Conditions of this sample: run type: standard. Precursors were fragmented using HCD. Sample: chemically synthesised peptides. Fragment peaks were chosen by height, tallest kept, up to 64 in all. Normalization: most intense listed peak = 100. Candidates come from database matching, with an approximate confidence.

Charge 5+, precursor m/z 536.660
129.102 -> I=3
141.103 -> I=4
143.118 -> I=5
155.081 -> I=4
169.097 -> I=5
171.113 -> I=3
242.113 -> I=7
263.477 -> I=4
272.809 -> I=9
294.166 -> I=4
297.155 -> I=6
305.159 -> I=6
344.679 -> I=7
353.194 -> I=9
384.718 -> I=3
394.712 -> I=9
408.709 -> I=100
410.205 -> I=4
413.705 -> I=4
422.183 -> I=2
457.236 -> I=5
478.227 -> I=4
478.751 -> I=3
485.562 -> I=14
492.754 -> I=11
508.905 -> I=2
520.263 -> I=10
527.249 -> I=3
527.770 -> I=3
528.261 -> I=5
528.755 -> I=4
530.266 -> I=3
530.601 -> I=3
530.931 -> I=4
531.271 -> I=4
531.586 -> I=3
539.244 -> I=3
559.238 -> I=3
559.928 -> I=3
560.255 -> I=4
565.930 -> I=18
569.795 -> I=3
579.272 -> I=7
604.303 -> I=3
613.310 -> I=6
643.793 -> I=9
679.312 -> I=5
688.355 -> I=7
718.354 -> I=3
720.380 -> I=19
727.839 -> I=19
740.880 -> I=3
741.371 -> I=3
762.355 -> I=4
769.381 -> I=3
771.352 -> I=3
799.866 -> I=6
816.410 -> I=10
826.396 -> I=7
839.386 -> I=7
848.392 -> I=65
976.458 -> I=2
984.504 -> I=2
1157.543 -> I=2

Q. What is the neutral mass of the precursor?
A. Evaluating 5 × (m/z − 1.00728) gives 2678.264 Da.

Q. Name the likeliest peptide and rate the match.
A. RHPEPAQPAPGSPAETTEGPLHC(+57.02)SR
Confidence: firm
Not ruled out: none close

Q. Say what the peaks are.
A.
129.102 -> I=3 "unknown"
141.103 -> I=4 "PA-CO internal"
143.118 -> I=5 "unknown"
155.081 -> I=4 "PG internal"
169.097 -> I=5 "PA internal"
171.113 -> I=3 "unknown"
242.113 -> I=7 "PGS internal"
263.477 -> I=4 "unknown"
272.809 -> I=9 "b7+++"
294.166 -> I=4 "b2"
297.155 -> I=6 "PAQ internal"
305.159 -> I=6 "b8+++"
344.679 -> I=7 "b6++"
353.194 -> I=9 "unknown"
384.718 -> I=3 "unknown"
394.712 -> I=9 "unknown"
408.709 -> I=100 "b7++"
410.205 -> I=4 "PAPGS internal"
413.705 -> I=4 "y7++"
422.183 -> I=2 "y3"
457.236 -> I=5 "b8++"
478.227 -> I=4 "y8++"
478.751 -> I=3 "unknown"
485.562 -> I=14 "y13+++"
492.754 -> I=11 "b9++"
508.905 -> I=2 "unknown"
520.263 -> I=10 "b4"
527.249 -> I=3 "unknown"
527.770 -> I=3 "unknown"
528.261 -> I=5 "unknown"
528.755 -> I=4 "y9++"
530.266 -> I=3 "unknown"
530.601 -> I=3 "unknown"
530.931 -> I=4 "unknown"
531.271 -> I=4 "unknown"
531.586 -> I=3 "unknown"
539.244 -> I=3 "PGSPAE internal"
559.238 -> I=3 "y4"
559.928 -> I=3 "unknown"
560.255 -> I=4 "unknown"
565.930 -> I=18 "y16+++"
569.795 -> I=3 "b11++"
579.272 -> I=7 "y10++"
604.303 -> I=3 "b12-H2O++"
613.310 -> I=6 "b12++"
643.793 -> I=9 "y11++"
679.312 -> I=5 "y12++"
688.355 -> I=7 "b6"
718.354 -> I=3 "unknown"
720.380 -> I=19 "unknown"
727.839 -> I=19 "y13++"
740.880 -> I=3 "unknown"
741.371 -> I=3 "unknown"
762.355 -> I=4 "y14-H2O++"
769.381 -> I=3 "y6"
771.352 -> I=3 "y14++"
799.866 -> I=6 "y15++"
816.410 -> I=10 "b7"
826.396 -> I=7 "y7"
839.386 -> I=7 "y16-H2O++"
848.392 -> I=65 "y16++"
976.458 -> I=2 "unknown"
984.504 -> I=2 "b9"
1157.543 -> I=2 "y10"

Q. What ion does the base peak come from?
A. The m/z 408.709 peak is b7++, meaning the first 7 residues (RHPEPAQ), charge 2+.

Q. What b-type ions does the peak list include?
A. b2, b4, b6, b7, b8, b9, b11 and b12.